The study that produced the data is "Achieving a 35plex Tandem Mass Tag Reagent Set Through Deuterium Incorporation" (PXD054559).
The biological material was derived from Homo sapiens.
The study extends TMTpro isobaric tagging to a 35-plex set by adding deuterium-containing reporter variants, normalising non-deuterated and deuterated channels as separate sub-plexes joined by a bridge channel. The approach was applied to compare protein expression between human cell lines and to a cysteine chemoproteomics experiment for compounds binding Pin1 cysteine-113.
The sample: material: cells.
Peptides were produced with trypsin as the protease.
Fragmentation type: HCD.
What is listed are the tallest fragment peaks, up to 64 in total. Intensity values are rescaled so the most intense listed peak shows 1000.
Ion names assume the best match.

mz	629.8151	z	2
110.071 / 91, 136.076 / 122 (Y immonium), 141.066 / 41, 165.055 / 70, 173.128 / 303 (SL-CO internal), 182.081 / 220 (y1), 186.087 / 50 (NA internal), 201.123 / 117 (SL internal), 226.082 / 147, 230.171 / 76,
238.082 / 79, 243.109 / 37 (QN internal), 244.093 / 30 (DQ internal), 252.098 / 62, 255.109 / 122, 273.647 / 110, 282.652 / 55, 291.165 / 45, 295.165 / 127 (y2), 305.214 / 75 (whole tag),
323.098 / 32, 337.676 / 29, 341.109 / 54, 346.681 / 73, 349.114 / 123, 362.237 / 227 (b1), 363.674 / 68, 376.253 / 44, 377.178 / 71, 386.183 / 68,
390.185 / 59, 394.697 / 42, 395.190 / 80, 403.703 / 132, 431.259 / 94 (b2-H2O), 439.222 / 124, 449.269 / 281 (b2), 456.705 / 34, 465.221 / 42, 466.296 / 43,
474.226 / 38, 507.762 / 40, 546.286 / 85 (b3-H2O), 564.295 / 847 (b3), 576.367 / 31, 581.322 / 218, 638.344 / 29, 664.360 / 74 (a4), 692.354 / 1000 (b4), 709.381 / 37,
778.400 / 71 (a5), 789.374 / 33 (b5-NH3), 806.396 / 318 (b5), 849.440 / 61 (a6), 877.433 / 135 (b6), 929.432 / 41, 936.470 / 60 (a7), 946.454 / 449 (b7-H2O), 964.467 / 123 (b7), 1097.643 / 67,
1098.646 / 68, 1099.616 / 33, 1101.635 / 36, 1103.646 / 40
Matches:
1. (+304.21)-GSDQNASLY 0.99
Elemental formula: C47[13C]7H84N12[15N]2O20 | Monoisotopic mass: 1257.6162 Da | Precursor error: -0.4 ppm | Intensity explained: 65% | Backbone bonds with an ion: 8 of 8 | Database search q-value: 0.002 | Protein match: ATPase WRNIP1 (WRNIP1, Q96S55) | Protein positions: 512-520 | Protein's organism: Homo sapiens | Observed mass: 1257.616 Da | Cleavage: one end was not made by the enzyme | Order not fixed by the main ion series: none